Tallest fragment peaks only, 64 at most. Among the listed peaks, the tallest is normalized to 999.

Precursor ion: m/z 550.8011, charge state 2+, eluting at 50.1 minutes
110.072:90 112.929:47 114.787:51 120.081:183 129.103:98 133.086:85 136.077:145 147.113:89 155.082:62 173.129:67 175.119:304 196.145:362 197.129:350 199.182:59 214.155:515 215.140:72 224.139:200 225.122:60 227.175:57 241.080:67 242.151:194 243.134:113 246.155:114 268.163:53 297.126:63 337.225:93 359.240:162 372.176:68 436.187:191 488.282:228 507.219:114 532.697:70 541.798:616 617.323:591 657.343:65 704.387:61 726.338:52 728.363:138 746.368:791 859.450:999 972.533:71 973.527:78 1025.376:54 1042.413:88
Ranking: {"QLLEEELAR": "high, 99%"}
Modified residues: none | Chemical formula: C47H81N13O17 | Precursor error: +0.3 ppm | Backbone bonds with an ion: 8 of 8 | Source protein: Plectin (PLEC, Q15149) | Protein positions: 1867-1875 | Order not shown by the fragments: none
Peak annotations: 175.119 -> y1 | 199.182 -> int LL-CO | 214.155 -> a2 | 215.140 -> int LE-CO | 224.139 -> b2-H2O | 225.122 -> b2-NH3 | 227.175 -> int LL | 242.151 -> b2 | 243.134 -> int LE | 246.155 -> y2 | 337.225 -> b3-H2O | 359.240 -> y3 | 372.176 -> int LEE | 488.282 -> y4 | 541.798 -> precursor-H2O++ | 617.323 -> y5 | 746.368 -> y6 | 859.450 -> y7 | 972.533 -> y8

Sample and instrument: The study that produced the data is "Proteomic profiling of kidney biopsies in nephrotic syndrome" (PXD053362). This one is from Homo sapiens. Sample conditions: material: laser-microdissected kidney biopsy tissue (FFPE); clinical group: idiopathic nephrotic syndrome. Cleaved with trypsin. Instrument used: Orbitrap Exploris 480. Fragmentation used: HCD.